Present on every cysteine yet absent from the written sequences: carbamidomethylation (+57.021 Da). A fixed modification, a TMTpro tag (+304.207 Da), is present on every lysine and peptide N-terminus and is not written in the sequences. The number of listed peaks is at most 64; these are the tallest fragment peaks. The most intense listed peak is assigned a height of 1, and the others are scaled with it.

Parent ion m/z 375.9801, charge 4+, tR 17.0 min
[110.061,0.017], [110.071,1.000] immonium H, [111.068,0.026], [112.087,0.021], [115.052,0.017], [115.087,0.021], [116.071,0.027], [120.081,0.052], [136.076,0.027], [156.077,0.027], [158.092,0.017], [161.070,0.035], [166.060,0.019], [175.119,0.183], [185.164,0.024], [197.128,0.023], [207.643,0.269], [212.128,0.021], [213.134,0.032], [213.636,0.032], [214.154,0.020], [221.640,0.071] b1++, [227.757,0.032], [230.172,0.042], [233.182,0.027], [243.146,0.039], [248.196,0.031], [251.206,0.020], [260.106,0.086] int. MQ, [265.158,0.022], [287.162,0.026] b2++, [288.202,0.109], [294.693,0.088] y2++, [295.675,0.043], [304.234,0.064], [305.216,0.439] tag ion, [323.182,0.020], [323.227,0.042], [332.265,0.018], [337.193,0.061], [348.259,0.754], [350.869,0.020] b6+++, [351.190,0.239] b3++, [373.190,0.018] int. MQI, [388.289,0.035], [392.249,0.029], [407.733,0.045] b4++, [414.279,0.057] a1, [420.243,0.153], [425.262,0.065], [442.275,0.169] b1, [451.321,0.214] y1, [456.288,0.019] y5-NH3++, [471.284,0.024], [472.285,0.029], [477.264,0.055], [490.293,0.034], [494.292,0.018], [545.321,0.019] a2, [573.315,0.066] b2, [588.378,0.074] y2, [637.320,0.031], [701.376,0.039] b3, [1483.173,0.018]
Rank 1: HMQIVHK
Confidence: 99%
Runners-up: none found
Calculated mass: 1499.8892 Da; Explained intensity: 50%; Protein match: Zinc finger protein 800 (ZNF800, Q2TB10); Protein positions: 377-383; Species: Homo sapiens; Measured neutral mass: 1499.891 Da; Order not fixed by the main ion series: none

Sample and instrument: Derived from Homo sapiens. Experimental condition: material: cells. Protein cleavage by trypsin. Ion dissociation was performed by HCD.